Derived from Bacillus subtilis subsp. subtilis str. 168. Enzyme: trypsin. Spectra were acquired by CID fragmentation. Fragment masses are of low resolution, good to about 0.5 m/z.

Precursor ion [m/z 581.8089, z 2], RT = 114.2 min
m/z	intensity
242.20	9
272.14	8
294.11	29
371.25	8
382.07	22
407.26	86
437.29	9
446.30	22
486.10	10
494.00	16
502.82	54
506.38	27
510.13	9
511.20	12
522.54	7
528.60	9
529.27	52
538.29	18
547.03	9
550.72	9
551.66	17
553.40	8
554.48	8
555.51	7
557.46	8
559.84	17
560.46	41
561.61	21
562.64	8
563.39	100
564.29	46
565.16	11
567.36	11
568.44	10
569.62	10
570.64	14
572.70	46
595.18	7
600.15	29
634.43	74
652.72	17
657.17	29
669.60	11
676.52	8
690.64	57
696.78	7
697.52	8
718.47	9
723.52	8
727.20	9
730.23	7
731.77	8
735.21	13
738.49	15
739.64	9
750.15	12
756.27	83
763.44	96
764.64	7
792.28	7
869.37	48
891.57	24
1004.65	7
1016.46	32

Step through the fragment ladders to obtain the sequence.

Precursor neutral mass is 1161.603 Da (m/z 581.8089, charge state 2+).

y-ion ladder, read starting at the C-terminus, from H2O plus a proton (19.018):
y2 294.11: +275.09 = tentatively C(+57.02) + D, or F + K/Q, or K/Q + M(+15.99), order unknown
y3 407.26: +113.15 = L/I
y4 506.38: +99.12 = V
y5 563.39: +57.01 = G
y6 634.43: +71.04 = A
y7 763.44: +129.01 = E
y8 891.57: +128.13 = K/Q
y9 1004.65: +113.08 = L/I
Interval from the last y ion to the full peptide (MH+): 157.96 = tentatively A + S, or G + T, order unknown

The b ions, taken from the N-terminus, build up from a proton (1.007):
b2 272.14: +271.13 = tentatively D + R, order unknown
b4 529.27: +257.13 = tentatively A + W, or C(+57.02) + P, or E + K/Q, or R + T, order unknown
b5 600.15: +70.88 = A
b6 657.17: +57.02 = G
b7 756.27: +99.10 = V
b8 869.37: +113.10 = L/I
b9 1016.46: +147.09 = F
How far from the last b ion to MH+ minus water? 128.14 = K/Q

From these steps alone: {157.96}L(K/Q)EAGVLF(K/Q). I and L are not distinguished.

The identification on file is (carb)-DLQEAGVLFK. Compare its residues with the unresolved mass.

- (carb)-D: calculated 158.033, observed 157.96
Peptide mass: 1161.603 Da (calculated).

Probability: 90%
Peak labels: y5 563.39; y7 763.44; y3 407.26; b7 756.27; y6 634.43; y9(2+) 502.82; b4 529.27; b8 869.37; y5 M+1 564.29; precursor-18(2+) 572.70; b9 1016.46; y2 294.11; b6 657.17; b5 600.15; y4 506.38; y8 891.57; y8(2+) 446.30; b3-18 382.07; b4-18 511.20; b2 272.14; y9 1004.65